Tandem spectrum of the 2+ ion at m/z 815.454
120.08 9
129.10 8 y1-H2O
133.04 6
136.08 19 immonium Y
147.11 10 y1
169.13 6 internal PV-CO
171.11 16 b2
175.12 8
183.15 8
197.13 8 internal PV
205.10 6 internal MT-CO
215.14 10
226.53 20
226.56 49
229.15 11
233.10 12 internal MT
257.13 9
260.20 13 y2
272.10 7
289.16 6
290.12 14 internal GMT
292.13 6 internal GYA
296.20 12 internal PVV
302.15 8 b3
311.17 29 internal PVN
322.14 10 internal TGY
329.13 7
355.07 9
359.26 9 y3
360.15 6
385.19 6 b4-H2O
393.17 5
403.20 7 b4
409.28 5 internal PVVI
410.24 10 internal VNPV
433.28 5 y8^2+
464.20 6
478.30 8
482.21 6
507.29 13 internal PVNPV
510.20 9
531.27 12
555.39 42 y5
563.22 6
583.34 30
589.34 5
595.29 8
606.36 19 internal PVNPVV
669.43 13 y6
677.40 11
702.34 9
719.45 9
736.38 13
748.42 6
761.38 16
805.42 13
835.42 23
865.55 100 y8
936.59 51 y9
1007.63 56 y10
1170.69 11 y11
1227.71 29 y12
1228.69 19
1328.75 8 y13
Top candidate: IGMTGYAAPVNPVVIK, probability 99%
Calculated monoisotopic mass: 1628.8960 Da; Explained intensity: 60%; Bond coverage: 12 of 15; Source protein: ABC transporter substrate-binding protein (CBS1_02595, A0ABX5QQR4); Protein positions: 296-311

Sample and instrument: The sample was obtained from Fervidobacterium changbaicum. The sample: strain: CBS-1; genome: CP026721. The protease here was trypsin. Instrument = Orbitrap Exploris 480.